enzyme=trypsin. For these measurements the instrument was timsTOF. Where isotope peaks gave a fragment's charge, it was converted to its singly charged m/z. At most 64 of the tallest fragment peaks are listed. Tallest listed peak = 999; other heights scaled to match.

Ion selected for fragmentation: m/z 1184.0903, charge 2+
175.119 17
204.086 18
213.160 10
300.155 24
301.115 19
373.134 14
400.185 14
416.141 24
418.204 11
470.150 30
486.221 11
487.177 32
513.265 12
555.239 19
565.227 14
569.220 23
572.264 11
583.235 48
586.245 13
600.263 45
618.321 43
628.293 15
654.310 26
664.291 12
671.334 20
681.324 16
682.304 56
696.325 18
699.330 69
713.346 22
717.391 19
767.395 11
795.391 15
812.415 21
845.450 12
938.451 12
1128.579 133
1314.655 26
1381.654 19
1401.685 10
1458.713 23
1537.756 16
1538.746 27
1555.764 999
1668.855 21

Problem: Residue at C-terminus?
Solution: R, that is, arginine.

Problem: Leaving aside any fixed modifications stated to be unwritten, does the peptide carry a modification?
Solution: No, nothing to report.

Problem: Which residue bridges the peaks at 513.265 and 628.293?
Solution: Delta = 115.028; match: aspartate (D) (residue mass 115.027).

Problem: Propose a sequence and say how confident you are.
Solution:
#1 IVNGEDAIPGSWPWQVSLQDR (prob. 99%)

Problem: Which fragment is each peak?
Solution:
175.119 y1 +R
418.204 y3 +QD
618.321 y5 +SL
717.391 y6 +V
845.450 y7 +Q
1128.579 y9 +PW
1314.655 y10 +W
1401.685 y11 +S
1458.713 y12 +G
1555.764 y13 +P
1668.855 y14 +I
213.160 b2 +IV
513.265 b5 +NGE
628.293 b6 +D
699.330 b7 +A
812.415 b8 +I
1537.756 y13-18
1538.746 y13-17
681.324 b7-18
682.304 b7-17
795.391 b8-17
671.334 a7
300.155 internal-DAI
301.115 internal-NGE
373.134 internal-GEDA
400.185 internal-VNGE
416.141 internal-NGED